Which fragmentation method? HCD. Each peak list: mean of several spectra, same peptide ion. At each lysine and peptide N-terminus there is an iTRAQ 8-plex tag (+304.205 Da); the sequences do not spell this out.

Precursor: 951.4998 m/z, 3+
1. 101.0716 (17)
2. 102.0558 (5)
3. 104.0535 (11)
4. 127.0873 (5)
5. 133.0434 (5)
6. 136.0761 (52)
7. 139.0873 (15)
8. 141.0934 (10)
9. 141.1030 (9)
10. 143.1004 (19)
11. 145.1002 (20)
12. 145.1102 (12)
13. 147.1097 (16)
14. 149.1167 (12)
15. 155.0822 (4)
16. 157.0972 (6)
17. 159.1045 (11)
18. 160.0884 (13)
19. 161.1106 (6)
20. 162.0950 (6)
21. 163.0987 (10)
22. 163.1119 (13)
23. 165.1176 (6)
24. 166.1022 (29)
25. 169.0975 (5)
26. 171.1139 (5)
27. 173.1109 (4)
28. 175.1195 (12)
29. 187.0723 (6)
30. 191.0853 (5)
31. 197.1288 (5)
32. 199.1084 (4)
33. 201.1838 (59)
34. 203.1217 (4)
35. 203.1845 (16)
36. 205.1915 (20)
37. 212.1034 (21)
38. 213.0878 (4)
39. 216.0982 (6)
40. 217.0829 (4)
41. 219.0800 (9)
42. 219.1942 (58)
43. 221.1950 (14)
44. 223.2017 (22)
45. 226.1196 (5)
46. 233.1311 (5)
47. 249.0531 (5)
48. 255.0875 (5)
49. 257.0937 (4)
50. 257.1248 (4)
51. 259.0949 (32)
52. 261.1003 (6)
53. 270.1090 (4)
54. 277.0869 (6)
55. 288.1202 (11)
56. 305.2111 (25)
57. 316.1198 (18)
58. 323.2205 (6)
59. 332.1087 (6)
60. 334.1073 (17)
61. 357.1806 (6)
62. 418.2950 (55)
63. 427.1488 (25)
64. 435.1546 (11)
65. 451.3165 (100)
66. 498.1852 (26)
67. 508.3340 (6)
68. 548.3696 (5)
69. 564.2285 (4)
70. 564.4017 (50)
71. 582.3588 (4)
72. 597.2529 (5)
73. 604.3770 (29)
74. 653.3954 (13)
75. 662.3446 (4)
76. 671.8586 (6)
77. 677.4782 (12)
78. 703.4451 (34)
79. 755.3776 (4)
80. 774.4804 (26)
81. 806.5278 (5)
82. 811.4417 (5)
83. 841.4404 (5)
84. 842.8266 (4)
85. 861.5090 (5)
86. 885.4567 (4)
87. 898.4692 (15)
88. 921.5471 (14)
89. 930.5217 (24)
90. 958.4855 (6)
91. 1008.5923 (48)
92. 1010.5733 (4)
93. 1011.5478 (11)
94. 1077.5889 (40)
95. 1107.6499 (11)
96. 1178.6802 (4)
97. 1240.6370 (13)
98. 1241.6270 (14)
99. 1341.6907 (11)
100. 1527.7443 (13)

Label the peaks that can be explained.
102.06 = imm(E), 104.05 = imm(M), 136.08 = imm(Y), 270.11 = internal TGE-H2O, 288.12 = internal TGE, 305.21 = tag ion, 332.11 = internal SDE, 334.11 = internal GEM(+15.99), 418.30 = b1, 435.15 = internal TGEM(+15.99), 451.32 = y1, 564.40 = y2, 604.38 = b2, 677.48 = y3, 703.45 = b3, 774.48 = b4, 806.53 = y4, 861.51 = b5, 921.55 = y5, 1008.59 = y6, 1077.59 = b7, 1107.65 = y7, 1178.68 = y8, 1240.64 = b8, 1241.63 = b8 isotope, 1341.69 = b9, 1527.74 = b11

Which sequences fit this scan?
LWVASTDYTGEM(+15.99)AVSDEILK, very high, 99%

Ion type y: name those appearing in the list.
y1, y2, y3, y4, y5, y6, y7 and y8.

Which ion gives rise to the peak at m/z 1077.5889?
m/z 1077.5889 is b7: the first 7 residues (LWVASTD), charge 1+.